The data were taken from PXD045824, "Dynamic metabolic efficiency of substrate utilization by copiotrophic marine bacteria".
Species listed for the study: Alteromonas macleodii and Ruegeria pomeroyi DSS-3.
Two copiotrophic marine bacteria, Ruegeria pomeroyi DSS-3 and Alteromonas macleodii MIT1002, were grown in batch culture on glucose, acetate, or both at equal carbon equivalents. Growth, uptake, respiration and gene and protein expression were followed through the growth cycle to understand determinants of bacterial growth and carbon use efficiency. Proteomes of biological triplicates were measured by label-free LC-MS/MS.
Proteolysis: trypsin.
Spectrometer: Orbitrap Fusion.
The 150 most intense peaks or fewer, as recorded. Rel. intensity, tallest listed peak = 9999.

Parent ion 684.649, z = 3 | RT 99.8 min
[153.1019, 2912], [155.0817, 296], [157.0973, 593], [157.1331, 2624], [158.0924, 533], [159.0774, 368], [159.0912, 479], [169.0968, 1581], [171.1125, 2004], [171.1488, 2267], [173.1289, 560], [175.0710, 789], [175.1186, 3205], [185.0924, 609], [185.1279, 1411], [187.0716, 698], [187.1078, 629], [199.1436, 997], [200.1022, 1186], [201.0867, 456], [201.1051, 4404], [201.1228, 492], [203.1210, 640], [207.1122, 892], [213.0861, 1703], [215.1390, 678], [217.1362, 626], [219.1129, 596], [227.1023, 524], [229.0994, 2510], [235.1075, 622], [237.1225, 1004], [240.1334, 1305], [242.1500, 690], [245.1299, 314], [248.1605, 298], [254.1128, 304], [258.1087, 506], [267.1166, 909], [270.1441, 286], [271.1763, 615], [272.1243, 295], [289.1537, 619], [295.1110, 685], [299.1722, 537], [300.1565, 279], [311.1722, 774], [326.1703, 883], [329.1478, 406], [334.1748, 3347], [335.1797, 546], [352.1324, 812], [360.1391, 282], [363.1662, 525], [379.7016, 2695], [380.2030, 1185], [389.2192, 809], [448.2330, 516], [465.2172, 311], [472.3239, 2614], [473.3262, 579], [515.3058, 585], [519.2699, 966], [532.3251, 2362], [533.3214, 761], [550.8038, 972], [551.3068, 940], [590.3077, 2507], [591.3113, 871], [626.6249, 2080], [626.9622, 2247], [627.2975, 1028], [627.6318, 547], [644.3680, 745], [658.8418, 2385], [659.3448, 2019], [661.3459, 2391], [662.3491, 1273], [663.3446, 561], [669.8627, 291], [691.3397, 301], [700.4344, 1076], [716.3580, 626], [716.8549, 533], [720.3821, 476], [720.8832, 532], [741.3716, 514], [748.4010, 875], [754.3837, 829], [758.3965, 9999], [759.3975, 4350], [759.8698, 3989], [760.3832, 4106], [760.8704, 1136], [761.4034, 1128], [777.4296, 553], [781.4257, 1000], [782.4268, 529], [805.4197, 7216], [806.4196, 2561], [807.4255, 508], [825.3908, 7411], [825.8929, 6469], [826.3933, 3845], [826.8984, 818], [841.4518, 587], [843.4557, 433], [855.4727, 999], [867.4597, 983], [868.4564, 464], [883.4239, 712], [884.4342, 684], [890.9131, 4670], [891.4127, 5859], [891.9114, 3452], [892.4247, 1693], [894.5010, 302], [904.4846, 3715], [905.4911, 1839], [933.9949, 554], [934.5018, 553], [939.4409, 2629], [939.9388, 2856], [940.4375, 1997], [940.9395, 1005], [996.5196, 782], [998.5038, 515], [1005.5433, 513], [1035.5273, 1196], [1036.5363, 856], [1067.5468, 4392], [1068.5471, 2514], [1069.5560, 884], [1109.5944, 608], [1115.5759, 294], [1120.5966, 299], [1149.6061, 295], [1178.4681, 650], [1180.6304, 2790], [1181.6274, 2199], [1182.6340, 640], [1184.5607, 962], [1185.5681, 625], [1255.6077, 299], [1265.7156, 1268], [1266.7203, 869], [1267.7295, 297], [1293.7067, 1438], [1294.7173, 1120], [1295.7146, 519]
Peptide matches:
  SSPMMSDTDREDLDAILR (confident, 99%)
Mods: none
Theoretical neutral mass: 2050.9300 Da
Bonds covered: 10 of 17
Protein: TPR domain protein (SPO1186, Q5LU72)
Position in protein: 4-21
Organism: Ruegeria pomeroyi
Observed mass: 2050.925 Da
Residues whose order the peaks leave open: T8-D9, R10-D12, L13-D14, A15-L17
Peak assignments:
m/z 825.3908: y14²⁺
m/z 825.8929: y14²⁺ isotope
m/z 891.4127: y15²⁺ isotope
m/z 890.9131: y15²⁺
m/z 759.8698: y13²⁺
m/z 826.3933: y14²⁺ 2nd isotope
m/z 891.9114: y15²⁺ 2nd isotope
m/z 175.1186: y1
m/z 939.9388: y16²⁺ isotope
m/z 939.4409: y16²⁺
m/z 472.3239: y4
m/z 658.8418: y11²⁺
m/z 626.9622: y16³⁺ isotope
m/z 626.6249: y16³⁺
m/z 659.3448: y11²⁺ isotope
m/z 940.4375: y16²⁺ 2nd isotope
m/z 700.4344: y6
m/z 627.2975: y16³⁺ 2nd isotope
m/z 940.9395: y16²⁺ 3rd isotope
m/z 550.8038: y9²⁺
m/z 551.3068: y9²⁺ isotope
m/z 826.8984: y14²⁺ 3rd isotope
m/z 175.0710: b2
m/z 716.3580: y12²⁺
m/z 271.1763: y2-NH3
m/z 473.3262: y4 isotope
m/z 627.6318: y16³⁺ 3rd isotope
m/z 716.8549: y12²⁺ isotope
m/z 158.0924: y1-NH3
m/z 254.1128: b3-H2O
m/z 272.1243: b3
m/z 360.1391: int. PMM
m/z 300.1565: int. LDA